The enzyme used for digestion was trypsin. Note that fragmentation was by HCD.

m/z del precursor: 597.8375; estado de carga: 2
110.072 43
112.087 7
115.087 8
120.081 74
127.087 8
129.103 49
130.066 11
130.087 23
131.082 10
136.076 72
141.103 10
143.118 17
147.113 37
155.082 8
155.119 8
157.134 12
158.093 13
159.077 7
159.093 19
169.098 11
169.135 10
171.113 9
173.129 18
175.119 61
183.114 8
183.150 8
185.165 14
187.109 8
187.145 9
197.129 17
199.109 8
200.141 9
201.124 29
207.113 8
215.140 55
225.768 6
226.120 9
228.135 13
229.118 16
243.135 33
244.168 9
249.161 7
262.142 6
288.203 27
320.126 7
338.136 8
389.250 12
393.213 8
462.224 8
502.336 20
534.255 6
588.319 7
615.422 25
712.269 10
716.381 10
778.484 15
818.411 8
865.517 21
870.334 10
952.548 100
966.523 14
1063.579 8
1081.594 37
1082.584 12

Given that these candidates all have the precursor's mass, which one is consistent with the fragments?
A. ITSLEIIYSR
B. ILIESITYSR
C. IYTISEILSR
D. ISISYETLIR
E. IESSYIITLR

Option E: IESSYIITLR.

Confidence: confident, 99%
Assignments: 952.548 y8 | 136.076 immonium Y | 175.119 y1 | 215.140 a2 | 1081.594 y9 | 243.135 b2 | 288.203 y2 | 615.422 y5 | 865.517 y7 | 502.336 y4 | 778.484 y6 | 158.093 y1-17 | 389.250 y3 | 1063.579 y9-18 | 338.136 internal-SSY | 112.087 immonium R-17 | 320.126 internal-SSY-18